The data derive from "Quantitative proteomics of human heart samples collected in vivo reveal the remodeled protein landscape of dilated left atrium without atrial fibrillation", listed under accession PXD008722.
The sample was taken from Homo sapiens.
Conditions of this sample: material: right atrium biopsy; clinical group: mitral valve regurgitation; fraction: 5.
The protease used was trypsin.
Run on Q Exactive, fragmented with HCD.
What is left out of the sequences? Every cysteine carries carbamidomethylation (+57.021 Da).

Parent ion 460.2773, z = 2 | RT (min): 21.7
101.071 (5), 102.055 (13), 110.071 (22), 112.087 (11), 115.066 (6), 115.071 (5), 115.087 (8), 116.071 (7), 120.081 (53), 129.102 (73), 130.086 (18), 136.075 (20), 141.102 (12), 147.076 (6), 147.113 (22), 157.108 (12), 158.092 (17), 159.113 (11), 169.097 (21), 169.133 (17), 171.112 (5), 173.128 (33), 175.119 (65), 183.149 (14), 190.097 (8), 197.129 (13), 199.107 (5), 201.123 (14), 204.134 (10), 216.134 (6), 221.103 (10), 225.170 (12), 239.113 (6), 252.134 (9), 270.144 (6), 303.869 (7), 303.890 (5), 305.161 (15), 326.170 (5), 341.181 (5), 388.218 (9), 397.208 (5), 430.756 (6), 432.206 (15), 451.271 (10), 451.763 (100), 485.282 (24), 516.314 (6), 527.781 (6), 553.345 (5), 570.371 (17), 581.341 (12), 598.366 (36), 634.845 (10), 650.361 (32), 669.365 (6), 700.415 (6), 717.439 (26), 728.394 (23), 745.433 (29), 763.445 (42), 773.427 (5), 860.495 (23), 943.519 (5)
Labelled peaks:
  101.07 imm(Q)
  112.09 imm(R-NH3)
  120.08 imm(F)
  157.11 y1-H2O
  158.09 y1-NH3
  173.13 internal IS-CO
  175.12 y1
  201.12 internal IS
  305.16 y2-NH3
  451.27 precursor-H2O++
  451.76 precursor-NH3++
  485.28 b4
  570.37 a5
  581.34 b5-NH3
  598.37 b5
  650.36 y5
  717.44 a6
  745.43 b6
  763.45 y6
Proposed sequence: RISQLFR, 98%
Chemical formula: C41H70N14O10
Monoisotopic mass: 918.5399 Da
Precursor error: +0.1 ppm
Matched intensity: 52%
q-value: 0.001
Protein: Ras-interacting protein 1 (RASIP1, Q5U651)
Species: Homo sapiens
Order taken from the database: S3-Q4